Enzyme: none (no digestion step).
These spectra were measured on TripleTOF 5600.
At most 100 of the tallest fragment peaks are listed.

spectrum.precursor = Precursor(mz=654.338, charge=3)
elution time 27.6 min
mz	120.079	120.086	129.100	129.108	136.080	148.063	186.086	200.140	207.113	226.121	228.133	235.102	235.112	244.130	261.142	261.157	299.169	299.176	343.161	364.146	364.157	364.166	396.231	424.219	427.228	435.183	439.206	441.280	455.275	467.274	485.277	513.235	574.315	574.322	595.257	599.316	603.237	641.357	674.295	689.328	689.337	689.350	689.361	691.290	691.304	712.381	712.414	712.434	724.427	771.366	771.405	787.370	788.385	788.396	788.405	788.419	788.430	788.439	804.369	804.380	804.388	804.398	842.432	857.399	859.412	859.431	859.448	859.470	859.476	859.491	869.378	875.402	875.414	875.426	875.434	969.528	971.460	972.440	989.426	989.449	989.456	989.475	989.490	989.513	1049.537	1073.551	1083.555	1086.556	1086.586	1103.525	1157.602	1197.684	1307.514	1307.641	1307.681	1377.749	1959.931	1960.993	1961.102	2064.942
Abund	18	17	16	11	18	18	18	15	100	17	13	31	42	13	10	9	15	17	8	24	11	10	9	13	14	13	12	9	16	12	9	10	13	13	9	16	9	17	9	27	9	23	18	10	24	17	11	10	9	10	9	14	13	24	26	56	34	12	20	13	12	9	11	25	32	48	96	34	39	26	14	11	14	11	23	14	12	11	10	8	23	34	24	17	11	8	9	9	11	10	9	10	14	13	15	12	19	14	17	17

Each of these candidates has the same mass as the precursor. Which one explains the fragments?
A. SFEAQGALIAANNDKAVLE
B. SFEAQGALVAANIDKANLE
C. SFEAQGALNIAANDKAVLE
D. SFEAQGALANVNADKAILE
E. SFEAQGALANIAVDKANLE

Answer: E

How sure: secure, 99%
Peaks accounted for:
207.113  a(2)
859.448  y(8)
788.419  y(7)
235.112  b(2)
989.475  b(10)
857.399  b(9)-H2O
364.146  b(3)
691.304  b(7)
689.350  y(6)
148.063  y(1)
120.079  imm(F)
299.169  internal-LAN
787.370  b(8)-NH3
1960.993  parent
435.183  b(4)
574.322  y(5)
971.460  b(10)-H2O
804.388  b(8)
972.440  b(10)-NH3
1086.586  y(10)
875.426  b(9)
842.432  y(8)-NH3
261.142  y(2)
603.237  b(6)-NH3
1157.602  y(11)